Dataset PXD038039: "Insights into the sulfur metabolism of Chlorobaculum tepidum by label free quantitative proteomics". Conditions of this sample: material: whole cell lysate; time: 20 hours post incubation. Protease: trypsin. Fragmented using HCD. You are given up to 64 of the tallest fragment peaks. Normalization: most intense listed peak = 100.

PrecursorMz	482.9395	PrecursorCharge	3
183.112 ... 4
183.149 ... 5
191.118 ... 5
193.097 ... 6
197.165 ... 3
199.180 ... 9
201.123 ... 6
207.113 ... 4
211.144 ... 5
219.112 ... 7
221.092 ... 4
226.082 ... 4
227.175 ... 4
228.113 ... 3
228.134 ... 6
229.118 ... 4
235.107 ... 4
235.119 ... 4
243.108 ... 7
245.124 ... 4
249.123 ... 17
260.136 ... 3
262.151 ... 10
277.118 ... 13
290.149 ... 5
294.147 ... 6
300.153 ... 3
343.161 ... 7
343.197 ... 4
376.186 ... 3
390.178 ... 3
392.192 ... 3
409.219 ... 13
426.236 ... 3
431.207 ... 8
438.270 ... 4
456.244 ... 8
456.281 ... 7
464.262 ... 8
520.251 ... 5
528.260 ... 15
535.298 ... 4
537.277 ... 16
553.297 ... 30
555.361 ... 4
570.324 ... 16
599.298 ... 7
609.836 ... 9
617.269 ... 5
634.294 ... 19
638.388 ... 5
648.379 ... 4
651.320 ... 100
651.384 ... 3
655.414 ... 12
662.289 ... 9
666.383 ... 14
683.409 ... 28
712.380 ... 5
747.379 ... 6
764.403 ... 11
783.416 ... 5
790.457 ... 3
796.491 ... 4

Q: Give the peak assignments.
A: y2 262.151; y3 409.219; y4 537.277; y5 651.320; y6 764.403; b3 343.197; b4 456.281; b5 570.324; b6 683.409; b7 796.491; y2-NH3 245.124; y3-NH3 392.192; y4-NH3 520.251; y4-H2O 2+ 260.136; y5-NH3 634.294; y6-NH3 747.379; b2-NH3 211.144; b4-H2O 438.270; b5-NH3 553.297; b6-NH3 666.383; a6 655.414; int. LI-CO 199.180; int. DL-CO 201.123; int. FS-CO 207.113; int. LI 227.175; int. LN 228.134; int. DL 229.118; int. FS 235.107; int. NQ 243.108; int. DLN 343.161; int. NQF 390.178; int. DLNL 456.244

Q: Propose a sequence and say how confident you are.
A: KVDLNLINQFSR (99%)

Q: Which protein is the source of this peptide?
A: Dihydrolipoamide acetyltransferase, putative (CT0524, Q8KF08), residues 184 to 195.